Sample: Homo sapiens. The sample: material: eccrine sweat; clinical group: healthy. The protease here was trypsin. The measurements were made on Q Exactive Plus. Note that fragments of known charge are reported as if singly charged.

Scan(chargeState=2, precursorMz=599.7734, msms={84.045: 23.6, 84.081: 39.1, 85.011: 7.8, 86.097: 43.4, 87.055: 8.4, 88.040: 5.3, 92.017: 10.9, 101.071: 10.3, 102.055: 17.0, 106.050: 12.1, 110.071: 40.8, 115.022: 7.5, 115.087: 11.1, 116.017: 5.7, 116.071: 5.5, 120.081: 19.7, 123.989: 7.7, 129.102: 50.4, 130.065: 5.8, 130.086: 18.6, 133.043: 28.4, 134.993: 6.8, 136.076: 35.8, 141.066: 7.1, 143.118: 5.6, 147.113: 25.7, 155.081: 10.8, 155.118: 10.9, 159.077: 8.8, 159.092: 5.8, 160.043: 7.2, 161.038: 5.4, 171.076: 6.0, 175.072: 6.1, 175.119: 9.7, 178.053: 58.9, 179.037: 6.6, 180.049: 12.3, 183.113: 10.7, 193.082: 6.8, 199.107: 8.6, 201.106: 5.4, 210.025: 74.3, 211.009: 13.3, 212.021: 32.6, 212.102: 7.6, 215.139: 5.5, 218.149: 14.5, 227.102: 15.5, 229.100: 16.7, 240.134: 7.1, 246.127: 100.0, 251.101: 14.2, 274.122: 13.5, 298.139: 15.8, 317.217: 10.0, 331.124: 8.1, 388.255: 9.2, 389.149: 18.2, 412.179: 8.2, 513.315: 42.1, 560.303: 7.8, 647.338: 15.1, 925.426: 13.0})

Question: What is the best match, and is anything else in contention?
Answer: C(cam)LDYSGDAVAK - very strong

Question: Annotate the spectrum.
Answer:
147.113,y1
218.149,y2
317.217,y3
388.255,y4
560.303,y6
647.338,y7
925.426,y9
274.122,b2
389.149,b3
129.102,y1-H2O
130.086,y1-NH3
133.043,a1
246.127,a2
331.124,internal-SGDA
84.081,imm(K-NH3)
86.097,imm(L/I)
88.040,imm(D)
136.076,imm(Y)